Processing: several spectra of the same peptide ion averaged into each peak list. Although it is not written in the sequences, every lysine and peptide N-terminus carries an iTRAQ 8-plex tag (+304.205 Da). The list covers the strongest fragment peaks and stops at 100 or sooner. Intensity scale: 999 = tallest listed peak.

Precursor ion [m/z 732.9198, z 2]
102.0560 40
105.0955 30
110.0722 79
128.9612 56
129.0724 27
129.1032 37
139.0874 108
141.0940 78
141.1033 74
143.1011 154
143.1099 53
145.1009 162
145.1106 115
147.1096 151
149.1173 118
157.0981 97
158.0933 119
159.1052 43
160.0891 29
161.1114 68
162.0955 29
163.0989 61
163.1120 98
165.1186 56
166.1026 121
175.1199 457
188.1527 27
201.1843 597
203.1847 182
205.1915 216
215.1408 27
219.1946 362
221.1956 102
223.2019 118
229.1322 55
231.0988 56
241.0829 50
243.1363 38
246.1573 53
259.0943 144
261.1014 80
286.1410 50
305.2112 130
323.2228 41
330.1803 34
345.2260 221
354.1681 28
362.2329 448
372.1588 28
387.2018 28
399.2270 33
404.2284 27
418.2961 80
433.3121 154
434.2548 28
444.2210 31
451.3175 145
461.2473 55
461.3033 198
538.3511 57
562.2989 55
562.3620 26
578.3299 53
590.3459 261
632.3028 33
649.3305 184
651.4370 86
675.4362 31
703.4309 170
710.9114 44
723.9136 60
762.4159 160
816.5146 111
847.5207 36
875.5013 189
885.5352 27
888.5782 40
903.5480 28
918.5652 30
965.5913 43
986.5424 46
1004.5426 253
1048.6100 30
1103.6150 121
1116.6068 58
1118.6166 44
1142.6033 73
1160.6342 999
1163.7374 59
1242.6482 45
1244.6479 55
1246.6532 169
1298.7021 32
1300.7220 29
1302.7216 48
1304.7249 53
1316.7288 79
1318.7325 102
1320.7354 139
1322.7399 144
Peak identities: [(102.06, "immonium E"), (158.09, "y1-NH3"), (175.12, "y1"), (229.13, "y2-NH3"), (246.16, "y2"), (305.21, "intact tag"), (330.18, "y3-NH3"), (362.23, "b1"), (387.20, "y4-NH3"), (404.23, "y4"), (433.31, "a2"), (444.22, "y5-NH3"), (461.25, "y5"), (461.30, "b2"), (562.30, "y6"), (562.36, "a3"), (590.35, "b3"), (632.30, "y7-NH3"), (649.33, "y7"), (675.44, "a4"), (703.43, "b4"), (723.91, "parent-H2O 2+"), (762.42, "y8"), (816.51, "b5"), (875.50, "y9"), (885.54, "b6-H2O"), (903.55, "b6"), (986.54, "y10-H2O"), (1004.54, "y10"), (1103.62, "y11")]
First choice: GVELLSTGGTAR
How sure: firm
Alternative assignments: none in contention
Mods: only the fixed ones
Chemical formula: C55[13C]7H109N18[15N]O21
Calculated mass: 1463.8251 Da
Intensity explained: 34%
Residues whose order the peaks leave open: G9-T10

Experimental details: Organism(s): Escherichia coli. Fragmented by HCD.